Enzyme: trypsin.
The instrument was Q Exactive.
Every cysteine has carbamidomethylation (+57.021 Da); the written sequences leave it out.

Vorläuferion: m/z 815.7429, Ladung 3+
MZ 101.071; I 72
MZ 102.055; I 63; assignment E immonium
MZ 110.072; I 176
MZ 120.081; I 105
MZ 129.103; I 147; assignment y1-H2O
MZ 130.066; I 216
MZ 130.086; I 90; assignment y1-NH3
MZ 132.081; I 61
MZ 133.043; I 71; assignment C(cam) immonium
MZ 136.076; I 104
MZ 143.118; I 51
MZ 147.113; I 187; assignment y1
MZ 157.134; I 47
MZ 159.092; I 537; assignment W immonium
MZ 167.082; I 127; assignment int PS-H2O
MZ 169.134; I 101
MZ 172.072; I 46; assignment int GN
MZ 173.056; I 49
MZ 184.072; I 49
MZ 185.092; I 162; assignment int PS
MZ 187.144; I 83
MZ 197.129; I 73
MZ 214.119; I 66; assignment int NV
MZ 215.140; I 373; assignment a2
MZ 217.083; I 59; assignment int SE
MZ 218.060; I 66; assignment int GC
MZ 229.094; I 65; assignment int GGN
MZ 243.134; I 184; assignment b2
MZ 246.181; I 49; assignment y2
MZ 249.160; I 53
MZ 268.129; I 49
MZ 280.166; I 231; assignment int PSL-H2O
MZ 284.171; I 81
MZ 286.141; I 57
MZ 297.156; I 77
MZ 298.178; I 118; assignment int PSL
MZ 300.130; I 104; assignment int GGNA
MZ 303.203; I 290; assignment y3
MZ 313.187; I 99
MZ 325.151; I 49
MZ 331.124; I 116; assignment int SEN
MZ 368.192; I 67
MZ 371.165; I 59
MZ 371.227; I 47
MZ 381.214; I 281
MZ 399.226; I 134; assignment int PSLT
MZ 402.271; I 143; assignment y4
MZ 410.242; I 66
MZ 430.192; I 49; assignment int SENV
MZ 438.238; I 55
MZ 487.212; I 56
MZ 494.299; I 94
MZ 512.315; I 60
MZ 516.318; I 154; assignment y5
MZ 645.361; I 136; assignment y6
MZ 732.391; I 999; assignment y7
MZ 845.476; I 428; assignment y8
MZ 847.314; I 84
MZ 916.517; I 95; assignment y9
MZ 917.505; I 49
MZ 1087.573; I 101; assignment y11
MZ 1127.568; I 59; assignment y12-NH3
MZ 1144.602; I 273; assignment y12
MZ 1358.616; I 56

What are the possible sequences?
LEPSLTLGCGSWGGNAISENVGVK [firm]

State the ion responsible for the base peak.
The ion y7 accounts for m/z 732.391: the last 7 residues (SENVGVK), charge 1+.

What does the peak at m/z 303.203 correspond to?
That's y3 at m/z 303.203, in other words the last 3 residues (GVK), charge 1+.

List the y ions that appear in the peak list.
y1, y2, y3, y4, y5, y6, y7, y8, y9, y11 and y12.